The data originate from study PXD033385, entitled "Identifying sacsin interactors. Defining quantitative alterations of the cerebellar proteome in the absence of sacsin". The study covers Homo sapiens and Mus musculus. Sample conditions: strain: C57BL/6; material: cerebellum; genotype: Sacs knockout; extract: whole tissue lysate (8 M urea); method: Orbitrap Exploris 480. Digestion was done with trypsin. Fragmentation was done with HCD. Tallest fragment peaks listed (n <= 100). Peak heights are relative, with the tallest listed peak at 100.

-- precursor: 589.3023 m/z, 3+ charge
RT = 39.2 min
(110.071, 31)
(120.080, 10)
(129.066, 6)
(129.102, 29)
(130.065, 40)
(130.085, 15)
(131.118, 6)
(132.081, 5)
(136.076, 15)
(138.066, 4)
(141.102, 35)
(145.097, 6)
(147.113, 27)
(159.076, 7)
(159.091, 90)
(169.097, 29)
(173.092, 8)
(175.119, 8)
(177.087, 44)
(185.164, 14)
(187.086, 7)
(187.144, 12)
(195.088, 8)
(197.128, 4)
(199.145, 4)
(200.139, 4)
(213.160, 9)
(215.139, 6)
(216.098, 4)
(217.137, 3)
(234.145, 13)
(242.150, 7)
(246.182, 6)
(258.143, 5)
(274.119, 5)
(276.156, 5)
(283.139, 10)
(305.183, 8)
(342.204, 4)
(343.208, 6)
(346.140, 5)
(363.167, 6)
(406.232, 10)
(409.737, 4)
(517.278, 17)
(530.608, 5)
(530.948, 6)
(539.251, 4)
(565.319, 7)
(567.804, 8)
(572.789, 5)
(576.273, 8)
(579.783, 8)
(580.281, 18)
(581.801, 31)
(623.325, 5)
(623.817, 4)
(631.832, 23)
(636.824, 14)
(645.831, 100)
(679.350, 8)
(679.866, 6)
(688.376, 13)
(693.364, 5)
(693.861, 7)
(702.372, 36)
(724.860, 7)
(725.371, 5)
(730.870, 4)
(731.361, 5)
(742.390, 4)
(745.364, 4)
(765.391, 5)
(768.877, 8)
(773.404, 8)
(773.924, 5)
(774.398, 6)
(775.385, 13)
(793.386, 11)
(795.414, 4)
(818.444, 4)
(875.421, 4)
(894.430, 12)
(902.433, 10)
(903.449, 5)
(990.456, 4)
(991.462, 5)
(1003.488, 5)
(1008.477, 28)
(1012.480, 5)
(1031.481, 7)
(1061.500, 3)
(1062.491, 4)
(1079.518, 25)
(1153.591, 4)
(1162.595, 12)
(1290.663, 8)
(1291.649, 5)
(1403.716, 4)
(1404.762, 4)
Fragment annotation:
| m/z | ion |
|---|---|
| 177.087 | y2 |
| 363.167 | y3 |
| 679.350 | y12²⁺ |
| 195.088 | b2 |
| 565.319 | b5 |
| 409.737 | b8²⁺ |
| 517.278 | b10²⁺ |
| 1162.595 | b11 |
| 581.801 | b11²⁺ |
| 1290.663 | b12 |
| 645.831 | b12²⁺ |
| 702.372 | b13²⁺ |
| 795.414 | b14²⁺ |
| 159.076 | y2-H2O |
| 572.789 | b11-H2O²⁺ |
| 636.824 | b12-H2O²⁺ |
| 693.364 | b13-H2O²⁺ |
| 693.861 | b13-NH3²⁺ |
| 258.143 | GVT internal |
| 110.071 | H immonium |
| 159.091 | W immonium |
Suggested sequence: HGTLRPGVTNEQLWSA
P(correct): 99%
Mods: none
Calculated monoisotopic mass: 1764.8907 Da
Error: -3.2 ppm
Bond coverage: 9 of 15
Cleavage: one end was not made by the enzyme